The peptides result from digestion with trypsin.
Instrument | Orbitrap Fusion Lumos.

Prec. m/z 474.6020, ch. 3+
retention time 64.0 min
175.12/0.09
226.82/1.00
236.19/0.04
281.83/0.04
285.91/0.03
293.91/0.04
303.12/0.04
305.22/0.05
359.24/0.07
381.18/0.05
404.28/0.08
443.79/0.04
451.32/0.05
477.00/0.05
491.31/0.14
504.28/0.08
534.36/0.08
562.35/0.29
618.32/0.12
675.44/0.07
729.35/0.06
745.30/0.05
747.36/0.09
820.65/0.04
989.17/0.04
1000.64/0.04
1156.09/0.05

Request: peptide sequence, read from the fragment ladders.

Precursor at m/z 474.6020 and 3+, hence neutral mass 1420.784 Da.

The y-ion series, read from the C-terminus, with a start of 19.018 (water plus a proton):
y1 175.12: +156.10 = R
y(n) 504.28: +329.16 = a gap of unknown composition
y(n) 618.32: +114.04 = N
y(n) 747.36: +129.04 = E
From the last y ion up to MH+: 674.43 = a gap of unknown composition

b ions: N-terminus first, starting mass one proton (1.007):
b1 404.28: +403.27 = V with the terminal +304.21
b2 491.31: +87.03 = S
b3 562.35: +71.04 = A
b4 675.44: +113.09 = L/I

What the steps support is (+304.21)-VSALEN{329.16}R; they leave the rest open. L stands for leucine or isoleucine, which have the same mass.

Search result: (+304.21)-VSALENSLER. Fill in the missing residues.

The gap of 329.16 is SLE, calculated 329.159.
Calculated mass 1420.785 Da; observed 1420.784 Da.

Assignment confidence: 0.99
Annotation: 175.12 (y1), 305.22 (intact tag), 404.28 (b1), 491.31 (b2), 504.28 (y4), 534.36 (a3), 562.35 (b3), 618.32 (y5), 675.44 (b4), 729.35 (y6-H2O), 747.36 (y6)